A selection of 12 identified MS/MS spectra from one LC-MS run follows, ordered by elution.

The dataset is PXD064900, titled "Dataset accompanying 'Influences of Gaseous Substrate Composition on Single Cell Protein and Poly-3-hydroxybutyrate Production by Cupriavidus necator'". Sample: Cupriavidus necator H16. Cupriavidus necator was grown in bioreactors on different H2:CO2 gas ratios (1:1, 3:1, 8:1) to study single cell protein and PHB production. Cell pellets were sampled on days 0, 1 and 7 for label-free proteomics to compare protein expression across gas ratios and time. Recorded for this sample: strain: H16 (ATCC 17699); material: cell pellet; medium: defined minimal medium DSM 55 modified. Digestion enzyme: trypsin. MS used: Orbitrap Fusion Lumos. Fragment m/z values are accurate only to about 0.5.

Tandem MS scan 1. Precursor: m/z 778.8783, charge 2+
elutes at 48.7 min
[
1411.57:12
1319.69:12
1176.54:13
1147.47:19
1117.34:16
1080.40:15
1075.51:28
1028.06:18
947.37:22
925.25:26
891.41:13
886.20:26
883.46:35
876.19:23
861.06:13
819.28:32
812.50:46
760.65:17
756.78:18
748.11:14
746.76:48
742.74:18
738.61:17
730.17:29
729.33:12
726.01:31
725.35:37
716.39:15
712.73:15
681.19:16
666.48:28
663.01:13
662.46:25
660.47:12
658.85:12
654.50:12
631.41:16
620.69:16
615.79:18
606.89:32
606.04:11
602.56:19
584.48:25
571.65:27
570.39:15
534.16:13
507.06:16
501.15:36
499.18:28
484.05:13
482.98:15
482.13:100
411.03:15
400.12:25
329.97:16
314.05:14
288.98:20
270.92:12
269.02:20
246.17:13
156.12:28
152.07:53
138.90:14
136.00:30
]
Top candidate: [-17.0265]-QGGANAQAM[+15.9949]LDTPRK - very high, 99%
Modifications: cyclisation to pyroglutamate on the N-terminus and oxidation on M9 | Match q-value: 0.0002 | Protein's organism: Cupriavidus necator | Order not shown by the fragments: Q1-G3, A4-N5, L10-D11, P13-K15
Ions assigned:
y3	400.12
y4	501.15
y6	729.33
y8	947.37
y9	1075.51
y12^2	666.48
b5	411.03
b6	482.13
b8	681.19
a4	269.02
b6 iso1	482.98

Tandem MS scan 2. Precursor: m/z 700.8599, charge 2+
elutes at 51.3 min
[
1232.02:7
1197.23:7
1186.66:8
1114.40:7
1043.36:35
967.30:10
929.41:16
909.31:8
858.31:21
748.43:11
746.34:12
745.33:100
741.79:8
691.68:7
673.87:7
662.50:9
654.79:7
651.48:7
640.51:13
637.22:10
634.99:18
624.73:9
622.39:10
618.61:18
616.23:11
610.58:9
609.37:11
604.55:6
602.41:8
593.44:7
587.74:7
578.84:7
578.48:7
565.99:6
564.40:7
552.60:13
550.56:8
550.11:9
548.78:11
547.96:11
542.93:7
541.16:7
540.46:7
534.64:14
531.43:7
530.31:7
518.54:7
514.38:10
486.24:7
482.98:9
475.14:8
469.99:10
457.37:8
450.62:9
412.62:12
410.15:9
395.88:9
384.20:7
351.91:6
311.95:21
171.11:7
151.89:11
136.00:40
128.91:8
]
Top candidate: GAASANAIPETATAR - high, 90%
Modifications: none | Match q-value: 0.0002 | Order not shown by the fragments: G1-A2, A3-S4, P9-R15
Ions assigned:
y7	745.33
y8	858.31
y9	929.41
y10	1043.36
y11	1114.40
b2	128.91
precursor-H2O^2	691.68
y7 iso1	746.34

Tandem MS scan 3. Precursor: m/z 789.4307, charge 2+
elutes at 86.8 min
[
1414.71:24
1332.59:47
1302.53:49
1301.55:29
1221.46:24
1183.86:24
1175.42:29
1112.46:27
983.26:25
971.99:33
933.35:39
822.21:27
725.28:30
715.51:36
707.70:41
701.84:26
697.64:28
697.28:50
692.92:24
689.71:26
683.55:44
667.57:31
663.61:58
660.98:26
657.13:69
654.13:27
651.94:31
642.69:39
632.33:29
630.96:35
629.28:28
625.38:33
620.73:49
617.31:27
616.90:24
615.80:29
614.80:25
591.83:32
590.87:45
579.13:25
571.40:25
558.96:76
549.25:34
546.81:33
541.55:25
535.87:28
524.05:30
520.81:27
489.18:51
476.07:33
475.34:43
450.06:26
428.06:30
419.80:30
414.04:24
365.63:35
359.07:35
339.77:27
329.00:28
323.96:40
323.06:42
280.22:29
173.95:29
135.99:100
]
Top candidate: YLGGEELTRAEIVK - high, 90%
Modifications: none | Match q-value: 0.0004 | Protein's organism: Cupriavidus necator | Order not shown by the fragments: G3-T8, R9-E11, V13-K14
Ions assigned:
y3	359.07
y6	715.51
y12	1301.55
y13	1414.71
y13^2	707.70
b12	1332.59
y9-H2O^2	520.81

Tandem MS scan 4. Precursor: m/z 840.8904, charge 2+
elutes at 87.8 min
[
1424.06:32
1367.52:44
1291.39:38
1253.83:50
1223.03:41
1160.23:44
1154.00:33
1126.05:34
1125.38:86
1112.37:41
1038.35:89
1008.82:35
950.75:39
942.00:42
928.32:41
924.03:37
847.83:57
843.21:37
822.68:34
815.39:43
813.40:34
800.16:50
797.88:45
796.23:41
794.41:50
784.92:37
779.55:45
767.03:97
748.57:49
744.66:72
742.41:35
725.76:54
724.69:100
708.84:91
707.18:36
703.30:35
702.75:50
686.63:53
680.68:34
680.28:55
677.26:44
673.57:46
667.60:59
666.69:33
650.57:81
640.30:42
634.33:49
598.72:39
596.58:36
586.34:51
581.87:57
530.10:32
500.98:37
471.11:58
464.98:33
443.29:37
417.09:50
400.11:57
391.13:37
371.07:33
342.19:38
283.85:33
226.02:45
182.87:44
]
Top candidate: LEAELSGNFEAEESR - high, 90%
Modifications: none | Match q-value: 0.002 | Protein's organism: Cupriavidus necator | Order not shown by the fragments: L1-A3, G7-E12, E13-R15
Ions assigned:
y3	391.13
y9	1038.35
y10	1125.38
y12	1367.52
b4	443.29

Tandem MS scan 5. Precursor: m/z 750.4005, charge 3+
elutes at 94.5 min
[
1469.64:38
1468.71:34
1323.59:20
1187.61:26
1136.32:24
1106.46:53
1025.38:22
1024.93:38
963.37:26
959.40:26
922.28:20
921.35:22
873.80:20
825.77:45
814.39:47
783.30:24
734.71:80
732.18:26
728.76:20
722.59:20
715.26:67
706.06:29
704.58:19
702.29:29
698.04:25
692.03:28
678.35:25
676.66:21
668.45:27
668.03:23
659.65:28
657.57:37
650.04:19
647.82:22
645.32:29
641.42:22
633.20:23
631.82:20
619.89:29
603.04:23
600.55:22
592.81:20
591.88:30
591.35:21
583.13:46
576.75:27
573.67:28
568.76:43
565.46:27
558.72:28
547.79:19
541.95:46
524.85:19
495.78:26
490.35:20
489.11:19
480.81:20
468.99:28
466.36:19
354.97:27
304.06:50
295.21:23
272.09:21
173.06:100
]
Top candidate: TVGM[+15.9949]VYNPGEANSVVVVKELK - high, 90%
Modifications: oxidation on M4 | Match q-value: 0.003 | Protein's organism: Cupriavidus necator | Order not shown by the fragments: T1-V2, G3-V5, Y6-N7, P8-G9, E10-V14, V16-K21
Ions assigned:
y6	715.26
y7	814.39
y12^2	657.57
y14	1468.71
y14^2	734.71
y14^3	490.35
y16^2	873.80
y19^2	1024.93
b13-H2O^2	659.65
a2	173.06
y14 iso1	1469.64

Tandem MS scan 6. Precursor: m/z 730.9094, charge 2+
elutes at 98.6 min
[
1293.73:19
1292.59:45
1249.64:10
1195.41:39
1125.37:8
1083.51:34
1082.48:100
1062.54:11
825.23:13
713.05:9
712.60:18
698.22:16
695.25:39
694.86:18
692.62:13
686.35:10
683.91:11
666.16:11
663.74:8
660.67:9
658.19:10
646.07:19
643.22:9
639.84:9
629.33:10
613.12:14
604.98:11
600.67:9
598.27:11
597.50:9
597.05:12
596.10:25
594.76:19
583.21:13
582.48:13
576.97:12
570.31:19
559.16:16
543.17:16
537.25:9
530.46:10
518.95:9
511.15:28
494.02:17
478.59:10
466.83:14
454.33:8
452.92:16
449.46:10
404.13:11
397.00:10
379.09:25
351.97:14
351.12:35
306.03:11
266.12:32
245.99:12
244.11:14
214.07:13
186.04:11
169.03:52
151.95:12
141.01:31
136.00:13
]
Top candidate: APPLPVESGELVPR - high, 90%
Modifications: none | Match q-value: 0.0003 | Protein's organism: Cupriavidus necator | Order not shown by the fragments: P5-G9, E10-R14
Ions assigned:
y5	613.12
y10	1082.48
y11	1195.41
y12	1292.59
y13^2	695.25
b2	169.03
b3	266.12
b4	379.09
a2	141.01
a4	351.12
b7-H2O or y13-H2O^2	686.35
y10 iso1	1083.51
y12 iso1	1293.73

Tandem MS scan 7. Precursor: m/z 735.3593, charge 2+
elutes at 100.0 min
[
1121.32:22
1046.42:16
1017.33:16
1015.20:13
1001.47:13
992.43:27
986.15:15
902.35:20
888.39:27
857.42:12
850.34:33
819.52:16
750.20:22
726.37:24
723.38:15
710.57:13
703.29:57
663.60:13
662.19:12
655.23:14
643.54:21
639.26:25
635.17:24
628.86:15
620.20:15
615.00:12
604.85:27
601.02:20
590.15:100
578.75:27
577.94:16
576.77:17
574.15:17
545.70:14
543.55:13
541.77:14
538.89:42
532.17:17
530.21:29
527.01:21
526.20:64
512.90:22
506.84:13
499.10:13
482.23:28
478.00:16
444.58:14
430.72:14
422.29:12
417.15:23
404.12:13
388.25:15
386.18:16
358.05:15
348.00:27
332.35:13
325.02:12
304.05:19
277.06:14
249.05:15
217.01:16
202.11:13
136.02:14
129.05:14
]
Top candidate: NSFEAAFLPAM[+15.9949]QK - very high, 99%
Modifications: oxidation on M11 | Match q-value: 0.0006 | Protein's organism: Cupriavidus necator | Order not shown by the fragments: N1-S2, F3-E4, P9-K13
Ions assigned:
y5	590.15
y6	703.29
y7	850.34
y9	992.43
b2	202.11
b4	478.00
b6	620.20
y1-H2O	129.05
y3-H2O	404.12
b5-NH3	532.17
b7-NH3	750.20
precursor-H2O^2	726.37

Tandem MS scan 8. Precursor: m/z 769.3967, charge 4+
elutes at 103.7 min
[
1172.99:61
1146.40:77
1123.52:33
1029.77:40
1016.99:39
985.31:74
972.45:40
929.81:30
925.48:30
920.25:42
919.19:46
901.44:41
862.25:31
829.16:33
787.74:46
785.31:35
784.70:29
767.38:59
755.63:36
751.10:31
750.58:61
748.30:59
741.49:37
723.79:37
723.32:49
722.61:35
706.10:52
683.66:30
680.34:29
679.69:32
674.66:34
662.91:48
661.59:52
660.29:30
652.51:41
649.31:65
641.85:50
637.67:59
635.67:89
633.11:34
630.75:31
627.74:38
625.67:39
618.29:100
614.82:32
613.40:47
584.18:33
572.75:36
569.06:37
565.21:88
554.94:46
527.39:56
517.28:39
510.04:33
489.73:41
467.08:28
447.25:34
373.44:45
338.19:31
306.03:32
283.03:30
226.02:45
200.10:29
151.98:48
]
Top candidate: DKPGTVTEESKPSTQQSPALFDLTTLQR - high, 90%
Modifications: none | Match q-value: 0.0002 | Protein's organism: Cupriavidus necator | Order not shown by the fragments: D1-G4, T5-A19, L20-L23, T25-R28
Ions assigned:
y4	517.28
y5	618.29
b4^2	200.10
b19^2	985.31
b15-H2O^2	784.70

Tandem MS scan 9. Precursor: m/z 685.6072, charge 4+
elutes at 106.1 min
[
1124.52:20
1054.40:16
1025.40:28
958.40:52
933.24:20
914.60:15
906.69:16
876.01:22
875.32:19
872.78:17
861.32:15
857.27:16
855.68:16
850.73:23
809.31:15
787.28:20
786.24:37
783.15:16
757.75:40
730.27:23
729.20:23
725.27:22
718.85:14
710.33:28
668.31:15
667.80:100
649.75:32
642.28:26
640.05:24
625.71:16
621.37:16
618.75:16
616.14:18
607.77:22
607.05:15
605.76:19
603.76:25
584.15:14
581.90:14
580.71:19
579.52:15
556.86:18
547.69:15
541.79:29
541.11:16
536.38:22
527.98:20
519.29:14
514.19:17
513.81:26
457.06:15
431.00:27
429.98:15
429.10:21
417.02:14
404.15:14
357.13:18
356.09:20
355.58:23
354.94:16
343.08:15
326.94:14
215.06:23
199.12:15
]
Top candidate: AGVKPEQVSEVIM[+15.9949]GQVLTAGSGQNPAR - very high, 99%
Modifications: oxidation on M13 | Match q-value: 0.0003 | Protein's organism: Cupriavidus necator | Order not shown by the fragments: A1-Q7, S9-E10, I12-G14, Q15-V16, G22-Q23, P25-R27
Ions assigned:
y3	343.08
y4	457.06
y6	642.28
y7	729.20
y8	786.24
y9	857.27
y9^2	429.10
y10	958.40
y11^2	536.38
y13^2	649.75
b7	710.33
b7^2	355.58
b8	809.31
b10	1025.40
b11	1124.52
y11-NH3	1054.40
y8 iso1	787.28

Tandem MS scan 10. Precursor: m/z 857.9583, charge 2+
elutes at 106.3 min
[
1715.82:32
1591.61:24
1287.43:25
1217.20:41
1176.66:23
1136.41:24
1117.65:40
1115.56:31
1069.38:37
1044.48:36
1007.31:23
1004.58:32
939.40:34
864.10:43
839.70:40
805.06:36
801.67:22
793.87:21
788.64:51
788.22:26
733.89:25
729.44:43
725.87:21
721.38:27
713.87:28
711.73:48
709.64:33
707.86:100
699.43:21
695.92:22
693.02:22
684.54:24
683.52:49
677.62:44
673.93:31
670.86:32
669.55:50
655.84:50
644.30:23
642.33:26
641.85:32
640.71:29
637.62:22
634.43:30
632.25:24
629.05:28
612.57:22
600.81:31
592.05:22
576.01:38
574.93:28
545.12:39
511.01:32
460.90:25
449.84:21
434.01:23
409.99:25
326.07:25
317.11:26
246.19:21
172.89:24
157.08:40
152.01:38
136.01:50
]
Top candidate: NVTLATAQQSLEAAAAR - high, 90%
Modifications: none | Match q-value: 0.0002 | Protein's organism: Cupriavidus necator | Order not shown by the fragments: N1-L4, A5-T6, S10-A14, A16-R17
Ions assigned:
y2	246.19
y3	317.11
y8	788.64
y10	1044.48
y11	1115.56
y13	1287.43
y13^2	644.30
y1-H2O	157.08
y9-H2O^2	449.84

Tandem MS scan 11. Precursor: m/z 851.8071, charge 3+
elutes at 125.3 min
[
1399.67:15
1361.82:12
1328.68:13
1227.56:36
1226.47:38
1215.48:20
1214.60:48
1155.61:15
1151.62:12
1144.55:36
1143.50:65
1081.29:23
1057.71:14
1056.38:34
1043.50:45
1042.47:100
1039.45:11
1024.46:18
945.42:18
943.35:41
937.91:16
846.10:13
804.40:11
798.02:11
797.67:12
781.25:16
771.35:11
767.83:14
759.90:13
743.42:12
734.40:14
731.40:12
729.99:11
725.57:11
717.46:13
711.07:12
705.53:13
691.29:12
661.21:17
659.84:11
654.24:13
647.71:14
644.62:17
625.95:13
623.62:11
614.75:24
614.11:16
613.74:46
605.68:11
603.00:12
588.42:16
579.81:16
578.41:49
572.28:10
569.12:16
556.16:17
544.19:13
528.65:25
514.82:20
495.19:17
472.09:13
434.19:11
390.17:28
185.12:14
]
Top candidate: KFVGDNPNAIVAIATPSAQAVVAATK - high, 90%
Modifications: none | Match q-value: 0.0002 | Protein's organism: Cupriavidus necator | Order not shown by the fragments: K1-N6, P7-A9, S17-V22, A23-K26
Ions assigned:
y4	390.17
y10	945.42
y11	1042.47
y12	1143.50
y12^2	572.28
y13	1214.60
b6	661.21
b9	943.35
b10	1056.38
b10^2	528.65
b11	1155.61
b11^2	578.41
b12	1226.47
b12^2	613.74
y20-H2O^2	937.91
b10-NH3	1039.45
b9^2 or y5-NH3	472.09
y11 iso1	1043.50
y12 iso1	1144.55
y13 iso1	1215.48
b12 iso1	1227.56

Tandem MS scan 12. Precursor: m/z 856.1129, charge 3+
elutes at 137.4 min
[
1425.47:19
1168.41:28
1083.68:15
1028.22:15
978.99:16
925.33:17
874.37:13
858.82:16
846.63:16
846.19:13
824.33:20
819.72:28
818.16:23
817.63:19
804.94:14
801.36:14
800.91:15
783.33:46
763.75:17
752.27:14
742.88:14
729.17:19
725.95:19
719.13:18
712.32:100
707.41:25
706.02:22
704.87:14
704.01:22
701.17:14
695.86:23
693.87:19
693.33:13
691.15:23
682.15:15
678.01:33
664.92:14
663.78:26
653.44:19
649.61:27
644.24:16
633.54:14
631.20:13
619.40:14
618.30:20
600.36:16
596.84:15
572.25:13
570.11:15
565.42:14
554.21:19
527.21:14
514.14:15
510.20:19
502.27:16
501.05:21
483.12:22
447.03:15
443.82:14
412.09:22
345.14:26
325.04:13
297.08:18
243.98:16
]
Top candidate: EAAASAAFVPLIADAQDAAAPAQAVAR - high, 90%
Modifications: none | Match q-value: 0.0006 | Protein's organism: Cupriavidus necator | Order not shown by the fragments: E1-A6, V9-I12, D14-A15, P21-A24, V25-R27
Ions assigned:
y3	345.14
y7	712.32
y8	783.33
y10	925.33
y12	1168.41
y14^2	678.01
y15	1425.47
b6	501.05
b7	572.25
b8	719.13
b16^2	763.75
y5-NH3	527.21
b4-H2O	325.04
b5-H2O	412.09
b6-H2O	483.12
b7-H2O	554.21
b8-H2O	701.17
a3	243.98